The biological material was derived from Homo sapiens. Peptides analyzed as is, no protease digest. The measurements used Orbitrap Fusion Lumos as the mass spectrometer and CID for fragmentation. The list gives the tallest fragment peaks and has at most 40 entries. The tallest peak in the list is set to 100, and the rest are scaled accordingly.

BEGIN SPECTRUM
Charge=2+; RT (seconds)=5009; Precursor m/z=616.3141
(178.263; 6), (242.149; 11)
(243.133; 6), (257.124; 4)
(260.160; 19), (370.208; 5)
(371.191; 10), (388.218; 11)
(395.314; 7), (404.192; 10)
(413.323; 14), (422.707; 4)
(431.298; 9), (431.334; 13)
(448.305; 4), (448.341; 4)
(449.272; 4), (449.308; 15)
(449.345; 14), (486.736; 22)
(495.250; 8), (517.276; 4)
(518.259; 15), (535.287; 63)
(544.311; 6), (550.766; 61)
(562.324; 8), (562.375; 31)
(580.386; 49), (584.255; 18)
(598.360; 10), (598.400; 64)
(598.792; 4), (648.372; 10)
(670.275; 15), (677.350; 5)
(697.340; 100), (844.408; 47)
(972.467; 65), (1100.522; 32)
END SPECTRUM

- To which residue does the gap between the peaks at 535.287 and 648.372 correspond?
  The interval measures 113.085 and matches leucine or isoleucine (L/I), residue mass 113.084.

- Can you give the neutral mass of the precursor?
  Take the m/z, subtract 1.00728, multiply what remains by 2, and you get 1230.614 Da.

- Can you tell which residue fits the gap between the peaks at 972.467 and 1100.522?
  They sit 128.055 apart, and that matches glutamine (Q) (residue mass 128.059).

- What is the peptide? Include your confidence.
  #1 LPDEEIFQQL 0.99

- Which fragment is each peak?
  242.149 → y2-H2O
243.133 → y2-NH3
257.124 → int. QQ
260.160 → y2
370.208 → y3-H2O
371.191 → y3-NH3
388.218 → y3
404.192 → int. FQQ
517.276 → y4-H2O
518.259 → y4-NH3
535.287 → y4
584.255 → b5
648.372 → y5
697.340 → b6
844.408 → b7
972.467 → b8
1100.522 → b9

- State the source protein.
  COMM domain-containing protein 8 (COMMD8, Q9NX08), residues 70 to 79.

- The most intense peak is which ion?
  The identity of the m/z 697.340 peak is b6: the first 6 residues (LPDEEI), charge 1+.

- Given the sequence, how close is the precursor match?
  From the calculated m/z, 616.3139, an error of +0.3 ppm follows.